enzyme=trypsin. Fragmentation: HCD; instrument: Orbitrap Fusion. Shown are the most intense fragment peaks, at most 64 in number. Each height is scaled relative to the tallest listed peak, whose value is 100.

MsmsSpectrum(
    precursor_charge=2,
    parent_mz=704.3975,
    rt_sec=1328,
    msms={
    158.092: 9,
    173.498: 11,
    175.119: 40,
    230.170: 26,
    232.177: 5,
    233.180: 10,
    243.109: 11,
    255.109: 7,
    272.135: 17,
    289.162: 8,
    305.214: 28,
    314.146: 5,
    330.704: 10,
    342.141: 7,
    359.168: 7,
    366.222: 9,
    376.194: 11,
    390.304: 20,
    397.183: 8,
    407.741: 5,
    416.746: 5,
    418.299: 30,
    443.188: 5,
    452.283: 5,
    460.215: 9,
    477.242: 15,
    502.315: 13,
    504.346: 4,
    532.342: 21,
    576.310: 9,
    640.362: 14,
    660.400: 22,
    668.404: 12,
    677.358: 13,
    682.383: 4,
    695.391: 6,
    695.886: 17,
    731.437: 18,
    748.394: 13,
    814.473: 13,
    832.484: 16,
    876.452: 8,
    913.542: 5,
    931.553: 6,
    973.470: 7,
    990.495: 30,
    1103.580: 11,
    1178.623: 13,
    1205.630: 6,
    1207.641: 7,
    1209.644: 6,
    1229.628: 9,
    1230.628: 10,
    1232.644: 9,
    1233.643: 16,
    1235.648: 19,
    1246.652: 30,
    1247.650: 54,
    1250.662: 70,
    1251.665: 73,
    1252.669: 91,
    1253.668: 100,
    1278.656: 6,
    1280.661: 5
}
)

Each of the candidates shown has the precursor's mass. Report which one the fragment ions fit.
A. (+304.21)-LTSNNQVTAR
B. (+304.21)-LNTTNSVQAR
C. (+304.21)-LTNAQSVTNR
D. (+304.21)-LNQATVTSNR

Pick D, (+304.21)-LNQATVTSNR. In terms of matched b and y ions, the counts are 3 for A, 5 for B, 6 for C and 15 for D.

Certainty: 99%
Annotation:
m/z 175.12: y1
m/z 418.30: b1
m/z 990.50: y9
m/z 305.21: cleaved tag
m/z 660.40: b3
m/z 532.34: b2
m/z 390.30: a1
m/z 731.44: b4
m/z 272.14: y2-NH3
m/z 695.89: p-NH3++
m/z 832.48: b5
m/z 477.24: y4
m/z 677.36: y6
m/z 748.39: y7
m/z 814.47: b5-H2O
m/z 376.19: y3
m/z 460.22: y4-NH3
m/z 158.09: y1-NH3
m/z 576.31: y5
m/z 289.16: y2
m/z 876.45: y8
m/z 359.17: y3-NH3
m/z 973.47: y9-NH3
m/z 931.55: b6
m/z 695.39: p-H2O++
m/z 314.15: internal NQA
m/z 913.54: b6-H2O
m/z 504.35: a2